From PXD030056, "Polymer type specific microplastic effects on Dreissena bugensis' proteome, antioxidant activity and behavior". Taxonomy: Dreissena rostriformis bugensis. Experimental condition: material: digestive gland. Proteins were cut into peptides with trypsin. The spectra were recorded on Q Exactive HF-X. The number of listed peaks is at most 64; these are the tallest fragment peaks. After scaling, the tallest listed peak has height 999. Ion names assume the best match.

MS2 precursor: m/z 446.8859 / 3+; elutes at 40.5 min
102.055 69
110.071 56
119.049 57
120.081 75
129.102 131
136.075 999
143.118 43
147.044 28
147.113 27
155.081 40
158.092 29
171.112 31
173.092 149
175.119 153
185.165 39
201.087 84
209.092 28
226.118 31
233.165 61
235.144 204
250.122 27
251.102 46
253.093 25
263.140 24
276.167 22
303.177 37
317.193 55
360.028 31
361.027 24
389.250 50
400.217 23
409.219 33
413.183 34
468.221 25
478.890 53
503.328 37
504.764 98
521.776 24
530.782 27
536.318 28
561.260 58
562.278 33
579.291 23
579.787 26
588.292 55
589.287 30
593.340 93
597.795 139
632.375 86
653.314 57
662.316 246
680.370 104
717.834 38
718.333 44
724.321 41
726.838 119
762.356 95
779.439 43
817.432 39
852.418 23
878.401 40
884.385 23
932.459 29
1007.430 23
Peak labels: immonium H at 110.071, immonium F at 120.081, immonium Y at 136.075, y(1)-17 at 158.092, y(1) at 175.119, a(2) at 251.102, internal DH at 253.093, y(2) at 276.167, y(3) at 389.250, y(7)-18^2+ at 400.217, y(7)^2+ at 409.219, internal KDHS at 468.221, y(9)-18^2+ at 521.776, y(9)^2+ at 530.782, y(4) at 536.318, y(10)-18^2+ at 579.291, y(10)-17^2+ at 579.787, y(10)^2+ at 588.292, y(5) at 593.340, y(6) at 680.370, y(7) at 817.432, y(8) at 932.459
What it could be:
* YDKDHSGFLTR (0.99)
Molecular formula: C59H87N17O19; Precursor mass error: -0.4 ppm; Share of listed intensity explained: 44%; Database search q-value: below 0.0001; From protein: EF-hand domain-containing protein (DPMN_067769, A0A9D3YXX2)
Probable second peptide in the scan: YVAEEADRKYDEAAR, charge 4, m/z 447.21; its peaks: b(2) at 263.140, y(3) at 317.193, y(5) at 561.260, y(6) at 724.321, y(7) at 852.418